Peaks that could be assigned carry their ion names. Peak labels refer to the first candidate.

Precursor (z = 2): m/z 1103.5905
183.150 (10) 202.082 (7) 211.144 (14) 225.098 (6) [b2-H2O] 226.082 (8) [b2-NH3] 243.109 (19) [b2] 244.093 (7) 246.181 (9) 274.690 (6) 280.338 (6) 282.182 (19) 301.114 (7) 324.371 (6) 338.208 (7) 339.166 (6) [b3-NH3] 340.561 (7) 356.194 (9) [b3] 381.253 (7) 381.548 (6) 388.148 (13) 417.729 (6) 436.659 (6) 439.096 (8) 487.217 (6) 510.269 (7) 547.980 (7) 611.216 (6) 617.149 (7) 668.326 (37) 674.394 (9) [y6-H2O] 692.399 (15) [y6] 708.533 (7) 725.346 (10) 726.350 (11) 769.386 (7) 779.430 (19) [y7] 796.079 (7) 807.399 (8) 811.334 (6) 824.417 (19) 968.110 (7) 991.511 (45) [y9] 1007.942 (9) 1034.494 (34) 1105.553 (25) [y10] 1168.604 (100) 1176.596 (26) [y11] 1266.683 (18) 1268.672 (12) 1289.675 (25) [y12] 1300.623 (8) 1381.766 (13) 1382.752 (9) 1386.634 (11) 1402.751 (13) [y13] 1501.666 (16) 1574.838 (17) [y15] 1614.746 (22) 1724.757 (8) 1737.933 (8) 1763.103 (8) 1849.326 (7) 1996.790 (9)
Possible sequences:
1. QNILYTALLANPDSPSLTFK, 99%
Mods: none | Monoisotopic mass: 2205.1681 Da | Error: -0.8 ppm | Intensity explained: 29% | Cleavages seen: 10 of 19 | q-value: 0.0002 | Organism: Saccharomyces cerevisiae

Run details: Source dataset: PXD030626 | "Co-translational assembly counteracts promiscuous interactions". The sample under study is from Saccharomyces cerevisiae. The proteins underwent trypsin digestion. The spectra were recorded on Orbitrap Fusion Lumos. These are deconvoluted peaks, so an ion of higher charge, the precursor included, can appear at its 1+ m/z.